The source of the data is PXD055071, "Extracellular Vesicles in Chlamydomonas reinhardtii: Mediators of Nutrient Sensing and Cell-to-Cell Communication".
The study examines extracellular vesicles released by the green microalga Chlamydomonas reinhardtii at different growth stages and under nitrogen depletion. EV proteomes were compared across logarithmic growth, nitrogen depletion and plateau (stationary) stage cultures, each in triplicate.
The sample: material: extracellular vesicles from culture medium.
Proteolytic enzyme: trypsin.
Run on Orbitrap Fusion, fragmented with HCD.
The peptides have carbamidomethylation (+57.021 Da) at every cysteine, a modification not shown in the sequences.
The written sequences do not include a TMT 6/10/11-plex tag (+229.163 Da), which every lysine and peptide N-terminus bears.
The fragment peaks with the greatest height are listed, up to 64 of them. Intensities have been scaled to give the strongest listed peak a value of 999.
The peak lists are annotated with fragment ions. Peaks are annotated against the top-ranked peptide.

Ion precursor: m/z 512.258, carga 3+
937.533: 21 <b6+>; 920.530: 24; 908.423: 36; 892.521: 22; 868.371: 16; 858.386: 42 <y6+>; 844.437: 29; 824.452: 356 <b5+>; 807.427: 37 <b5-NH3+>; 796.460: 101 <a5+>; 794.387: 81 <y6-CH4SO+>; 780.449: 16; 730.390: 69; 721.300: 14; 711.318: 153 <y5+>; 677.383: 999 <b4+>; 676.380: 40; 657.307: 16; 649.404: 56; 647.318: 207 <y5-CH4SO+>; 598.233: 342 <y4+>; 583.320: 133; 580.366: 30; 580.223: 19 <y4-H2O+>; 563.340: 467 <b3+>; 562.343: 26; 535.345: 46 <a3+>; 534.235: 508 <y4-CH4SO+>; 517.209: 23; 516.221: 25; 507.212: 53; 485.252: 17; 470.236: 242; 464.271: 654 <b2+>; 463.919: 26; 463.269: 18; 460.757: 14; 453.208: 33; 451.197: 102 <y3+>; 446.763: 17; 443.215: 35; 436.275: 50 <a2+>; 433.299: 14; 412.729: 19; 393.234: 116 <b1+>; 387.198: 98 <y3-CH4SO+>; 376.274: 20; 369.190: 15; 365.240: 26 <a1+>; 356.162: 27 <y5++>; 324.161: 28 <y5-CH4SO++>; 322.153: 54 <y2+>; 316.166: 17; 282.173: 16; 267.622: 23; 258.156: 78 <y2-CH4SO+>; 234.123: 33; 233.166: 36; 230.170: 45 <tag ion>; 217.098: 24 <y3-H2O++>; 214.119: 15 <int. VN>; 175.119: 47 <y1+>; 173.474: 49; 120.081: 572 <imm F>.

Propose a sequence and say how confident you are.
YAVNFLM[+15.9949]EM[+15.9949]R [firm]

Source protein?
Flagellar associated protein (CHLRE_14g614850v5, A0A2K3CXH6), residues 1716 to 1725.

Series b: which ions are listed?
b1, b2, b3, b4, b5 and b6.

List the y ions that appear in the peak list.
y1, y2, y3, y4, y5 and y6.

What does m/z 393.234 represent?
What appears at m/z 393.234 is b1+, namely the first residue (Y), charge 1+.